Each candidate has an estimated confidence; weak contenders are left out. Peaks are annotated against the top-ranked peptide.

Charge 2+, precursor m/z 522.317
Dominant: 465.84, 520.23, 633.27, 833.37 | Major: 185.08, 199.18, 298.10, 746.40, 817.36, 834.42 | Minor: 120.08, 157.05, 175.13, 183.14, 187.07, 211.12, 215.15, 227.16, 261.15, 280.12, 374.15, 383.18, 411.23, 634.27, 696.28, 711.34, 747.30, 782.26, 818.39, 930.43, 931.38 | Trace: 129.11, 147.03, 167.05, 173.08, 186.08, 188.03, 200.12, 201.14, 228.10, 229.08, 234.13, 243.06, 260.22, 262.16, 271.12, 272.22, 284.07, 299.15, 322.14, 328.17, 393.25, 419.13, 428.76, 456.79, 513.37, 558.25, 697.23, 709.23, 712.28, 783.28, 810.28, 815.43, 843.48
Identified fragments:
y1: 175.13
y3: 419.13
y4: 520.23
y5: 633.27
y6: 746.40
y6^2+: 374.15
y7: 833.37
y8: 930.43
y8^2+: 465.84
b2: 211.12
b3: 298.10
b4: 411.23
y1-H2O: 157.05
y2-NH3: 271.12
y7-H2O: 815.43
b3-H2O: 280.12
b4-H2O: 393.25
a2: 183.14
a4: 383.18
prec-H2O^2+: 513.37
y5 isotope: 634.27
y6 isotope: 747.30
y7 isotope: 834.42
y8 isotope: 931.38
Proposed peptide: LPSIITMLR
Assignment confidence: 99%
Other possibilities: n/a
Modifications: none; Bond coverage: 7 of 8; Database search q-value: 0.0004; Residues the ladder does not order: M7-L8

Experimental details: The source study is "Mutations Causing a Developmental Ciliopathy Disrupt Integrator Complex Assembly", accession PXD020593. Species listed for the study: Drosophila melanogaster and Homo sapiens. Peptides were produced with trypsin as the protease. Recorded on Orbitrap Fusion. The fragment scans are low resolution (about ±0.5 m/z).